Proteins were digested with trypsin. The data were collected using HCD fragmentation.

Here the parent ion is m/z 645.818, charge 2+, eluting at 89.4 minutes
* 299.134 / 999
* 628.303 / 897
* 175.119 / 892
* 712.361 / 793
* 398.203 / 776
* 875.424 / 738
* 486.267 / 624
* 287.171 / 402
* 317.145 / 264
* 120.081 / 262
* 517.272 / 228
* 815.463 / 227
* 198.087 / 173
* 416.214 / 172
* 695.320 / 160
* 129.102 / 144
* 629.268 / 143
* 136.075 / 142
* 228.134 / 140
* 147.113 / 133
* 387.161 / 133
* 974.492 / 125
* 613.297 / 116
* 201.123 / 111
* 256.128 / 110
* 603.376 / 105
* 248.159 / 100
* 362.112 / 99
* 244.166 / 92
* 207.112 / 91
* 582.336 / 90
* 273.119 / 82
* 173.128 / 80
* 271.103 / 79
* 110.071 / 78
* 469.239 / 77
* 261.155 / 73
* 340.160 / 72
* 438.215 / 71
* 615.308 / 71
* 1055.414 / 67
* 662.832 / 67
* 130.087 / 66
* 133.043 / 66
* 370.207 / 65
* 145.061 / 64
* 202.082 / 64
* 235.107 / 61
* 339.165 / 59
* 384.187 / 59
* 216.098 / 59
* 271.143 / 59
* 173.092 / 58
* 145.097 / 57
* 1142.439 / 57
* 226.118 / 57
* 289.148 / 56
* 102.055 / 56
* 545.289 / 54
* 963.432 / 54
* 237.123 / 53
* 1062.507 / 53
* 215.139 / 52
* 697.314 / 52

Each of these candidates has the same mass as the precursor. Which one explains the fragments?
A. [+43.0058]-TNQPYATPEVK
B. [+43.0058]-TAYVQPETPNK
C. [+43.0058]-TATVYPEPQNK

The peptide is [+43.0058]-TATVYPEPQNK (C). How many b and y ions does each candidate match? 4 for A, 4 for B and 12 for C.

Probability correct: 0.99
Annotation:
299.134: b3-H2O
712.361: y6
398.203: b4-H2O
875.424: y7
486.267: y4
317.145: b3
198.087: b2-H2O
416.214: b4
129.102: y1-H2O
136.075: imm Y
147.113: y1
974.492: y8
201.123: TV internal
173.128: TV-CO internal
469.239: y4-NH3
261.155: y2
340.160: PQN internal
438.215: y7^2
615.308: y5
130.087: y1-NH3
145.061: b1
216.098: b2
173.092: AT internal
145.097: AT-CO internal
226.118: PQ internal
289.148: a3
102.055: imm E